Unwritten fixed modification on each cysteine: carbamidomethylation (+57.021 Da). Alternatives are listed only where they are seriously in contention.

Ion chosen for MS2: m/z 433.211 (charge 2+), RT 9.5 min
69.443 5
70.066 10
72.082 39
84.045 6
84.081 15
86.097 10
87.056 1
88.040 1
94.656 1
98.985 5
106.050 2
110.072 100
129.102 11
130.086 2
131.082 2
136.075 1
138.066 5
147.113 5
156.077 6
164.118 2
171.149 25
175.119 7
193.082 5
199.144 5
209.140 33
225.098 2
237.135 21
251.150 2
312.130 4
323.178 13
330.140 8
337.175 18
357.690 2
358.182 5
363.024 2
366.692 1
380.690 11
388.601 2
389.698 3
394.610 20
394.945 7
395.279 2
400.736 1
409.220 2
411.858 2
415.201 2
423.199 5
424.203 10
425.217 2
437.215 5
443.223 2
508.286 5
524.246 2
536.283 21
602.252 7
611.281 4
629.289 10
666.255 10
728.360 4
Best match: HVGELHSS 0.99
Modified residues: none; Calculated mass: 864.4090 Da
Identified fragments: 72.082 [Imm-V]; 84.045 [Imm-E-H2O]; 86.097 [Imm-L/I]; 88.040 [y1-H2O]; 106.050 [y1]; 110.072 [Imm-H]; 193.082 [y2]; 209.140 [a2]; 225.098 [internal HS]; 237.135 [b2]; 251.150 [internal LH]; 312.130 [y3-H2O]; 330.140 [y3]; 337.175 [b6^2]; 380.690 [b7^2]; 423.199 [b4]; 424.203 [p-H2O^2]; 425.217 [y4-H2O]; 437.215 [internal GELH]; 443.223 [y4]; 508.286 [a5]; 536.283 [b5]; 611.281 [y6-H2O]; 629.289 [y6]; 728.360 [y7]

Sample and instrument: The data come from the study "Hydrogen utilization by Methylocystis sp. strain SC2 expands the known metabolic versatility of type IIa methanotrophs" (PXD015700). The biological material was derived from Methylocystis hydrogenophila. Conditions of this sample: strain: SC2; material: cells. The sample was digested using trypsin. What were the spectra measured on? Q Exactive.